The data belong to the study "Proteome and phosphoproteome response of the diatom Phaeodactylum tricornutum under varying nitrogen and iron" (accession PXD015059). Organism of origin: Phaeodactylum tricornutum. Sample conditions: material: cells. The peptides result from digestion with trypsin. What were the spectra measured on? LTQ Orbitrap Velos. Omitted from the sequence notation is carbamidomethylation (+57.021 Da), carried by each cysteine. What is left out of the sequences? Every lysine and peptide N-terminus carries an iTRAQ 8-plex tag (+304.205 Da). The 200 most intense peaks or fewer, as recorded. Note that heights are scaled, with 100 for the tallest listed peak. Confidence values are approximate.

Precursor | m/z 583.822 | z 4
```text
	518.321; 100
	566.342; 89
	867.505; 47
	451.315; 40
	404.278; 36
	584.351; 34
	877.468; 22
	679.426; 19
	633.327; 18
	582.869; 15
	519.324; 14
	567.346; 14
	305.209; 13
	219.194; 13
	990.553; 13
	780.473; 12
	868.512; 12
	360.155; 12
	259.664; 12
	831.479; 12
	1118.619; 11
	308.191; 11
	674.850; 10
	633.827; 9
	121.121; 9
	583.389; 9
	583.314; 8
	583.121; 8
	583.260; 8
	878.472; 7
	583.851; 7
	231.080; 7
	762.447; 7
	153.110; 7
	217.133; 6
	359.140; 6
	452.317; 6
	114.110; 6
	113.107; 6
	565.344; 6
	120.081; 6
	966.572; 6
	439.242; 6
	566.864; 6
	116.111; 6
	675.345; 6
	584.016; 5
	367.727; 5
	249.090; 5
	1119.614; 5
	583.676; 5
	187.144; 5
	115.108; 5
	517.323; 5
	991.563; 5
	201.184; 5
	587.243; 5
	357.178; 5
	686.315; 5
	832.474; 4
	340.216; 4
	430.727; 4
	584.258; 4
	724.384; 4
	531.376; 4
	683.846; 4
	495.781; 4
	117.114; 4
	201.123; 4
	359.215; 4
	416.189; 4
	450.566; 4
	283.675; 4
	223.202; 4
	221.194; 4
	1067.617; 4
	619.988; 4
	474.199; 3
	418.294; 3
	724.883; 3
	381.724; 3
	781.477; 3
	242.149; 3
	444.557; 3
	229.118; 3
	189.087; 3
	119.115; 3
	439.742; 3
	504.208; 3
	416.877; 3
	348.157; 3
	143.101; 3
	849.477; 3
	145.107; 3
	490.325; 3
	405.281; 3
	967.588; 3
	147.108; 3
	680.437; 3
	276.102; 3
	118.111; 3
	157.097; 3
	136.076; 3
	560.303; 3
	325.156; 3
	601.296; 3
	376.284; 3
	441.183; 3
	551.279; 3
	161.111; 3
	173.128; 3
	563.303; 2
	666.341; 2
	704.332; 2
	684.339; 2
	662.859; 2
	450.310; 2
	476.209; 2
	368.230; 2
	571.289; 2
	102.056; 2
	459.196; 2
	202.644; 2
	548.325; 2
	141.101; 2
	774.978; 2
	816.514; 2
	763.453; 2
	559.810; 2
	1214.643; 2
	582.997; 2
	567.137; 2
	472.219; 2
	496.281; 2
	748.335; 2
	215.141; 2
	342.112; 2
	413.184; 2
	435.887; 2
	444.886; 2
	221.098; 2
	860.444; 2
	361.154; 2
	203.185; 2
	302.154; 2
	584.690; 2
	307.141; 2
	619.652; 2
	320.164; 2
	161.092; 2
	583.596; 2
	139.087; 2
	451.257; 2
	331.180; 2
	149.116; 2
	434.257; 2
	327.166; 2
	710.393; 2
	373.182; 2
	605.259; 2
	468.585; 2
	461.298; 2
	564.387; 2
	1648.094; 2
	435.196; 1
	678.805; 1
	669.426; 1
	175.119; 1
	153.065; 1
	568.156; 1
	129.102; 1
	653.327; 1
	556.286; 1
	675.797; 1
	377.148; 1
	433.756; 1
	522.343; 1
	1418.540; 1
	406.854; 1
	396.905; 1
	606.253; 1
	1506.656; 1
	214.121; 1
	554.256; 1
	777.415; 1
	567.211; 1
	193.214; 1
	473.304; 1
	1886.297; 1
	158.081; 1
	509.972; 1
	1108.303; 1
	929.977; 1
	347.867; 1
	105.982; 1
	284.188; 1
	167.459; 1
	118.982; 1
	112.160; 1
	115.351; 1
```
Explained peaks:
451.315,y1 +K
566.342,y2 +D
283.675,y2^2+
679.426,y3 +I
340.216,y3^2+
780.473,y4 +T
867.505,y5 +S
434.257,y5^2+
966.572,y6 +V
1067.617,y7 +T
1214.643,y8 +M(+15.99)
404.278,b1 +V
518.321,b2 +N
762.447,b4 +PF
877.468,b5 +D
990.553,b6 +I
1118.619,b7 +Q
662.859,y9-H2O^2+
860.444,b5-NH3
376.284,a1
490.325,a2
849.477,a5
161.092,int(ST-CO)
173.128,int(TV-CO)
189.087,int(ST)
201.123,int(TV)
229.118,int(DI)
231.080,int(M(+15.99)T-H2O)
242.149,int(IQ)
249.090,int(M(+15.99)T)
276.102,int(QM(+15.99))
348.157,int(M(+15.99)TV)
357.178,int(DIQ)
360.155,int(PFD)
377.148,int(QM(+15.99)T)
474.199,int(NPFD)
504.208,int(DIQM(+15.99))
601.296,int(PFDIQ)
748.335,int(PFDIQM(+15.99))
305.209,whole tag
113.107,reporter ion
114.110,reporter ion
115.108,reporter ion
116.111,reporter ion
117.114,reporter ion
118.111,reporter ion
119.115,reporter ion
121.121,reporter ion
405.281,b1 13C
452.317,y1 13C
519.324,b2 13C
763.453,b4 13C
781.477,y4 13C
868.512,y5 13C
878.472,b5 13C
991.563,b6 13C
1119.614,b7 13C
Potential peptides:
#1 VNPFDIQM(+15.99)TVSTIDK, probability 99%
Modifications: oxidation on M8; Chemical formula: C89[13C]14H170N24[15N]2O32S; Calculated mass: 2331.2606 Da; Intensity explained: 54%; Backbone bonds with an ion: 13 of 14; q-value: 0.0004; Protein: Alpha,alpha-trehalose-phosphate synthase (UDP-forming) (PTTT1_LOCUS41635, A0A8J9XAP8); Position in protein: 509-523; Organism: Phaeodactylum tricornutum; Residues the ladder does not order: P3-F4